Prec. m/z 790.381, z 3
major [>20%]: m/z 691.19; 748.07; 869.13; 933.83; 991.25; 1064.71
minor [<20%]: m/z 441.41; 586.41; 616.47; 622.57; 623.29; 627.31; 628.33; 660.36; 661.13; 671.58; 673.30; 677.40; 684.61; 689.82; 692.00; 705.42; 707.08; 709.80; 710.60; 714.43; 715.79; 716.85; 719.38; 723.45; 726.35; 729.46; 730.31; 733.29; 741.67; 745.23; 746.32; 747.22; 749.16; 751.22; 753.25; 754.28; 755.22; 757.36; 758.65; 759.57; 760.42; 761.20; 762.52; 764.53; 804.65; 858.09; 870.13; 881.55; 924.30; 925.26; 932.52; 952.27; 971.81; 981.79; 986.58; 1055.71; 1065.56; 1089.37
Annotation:
623.29  y4
881.55  y6 +EE
441.41  y6++
627.31  y9++ +QED
691.19  y10++ +K
748.07  y11++ +I
804.65  y12++ +L
869.13  y13++ +E
933.83  y14++ +E
991.25  y15++ +D
1064.71  y16++ +F
762.52  b6
1055.71  y16-H2O++
745.23  b12++ or b6-NH3
Peptide call: QIFDEELIKQEDEEYRER
P(correct): 0.99
PTMs: none; Chemical formula: C102H157N27O38; Monoisotopic mass: 2368.1183 Da; Bond coverage: 10 of 17; Species: Saccharomyces cerevisiae; Measured neutral mass: 2368.121 Da; Residues the ladder does not order: Q1-I2, Q10-D12, Y15-R18

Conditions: Sampled organism(s): Saccharomyces cerevisiae. Recorded for this sample: material: cells; treatment: DSSO crosslinking 2.5 mM; extract: GFP-Trap pull-down. The peptides result from digestion with trypsin. Fragmentation was carried out by CID, with LTQ Orbitrap Velos as the instrument. Low-resolution MS/MS; allow 0.5 m/z on fragment masses.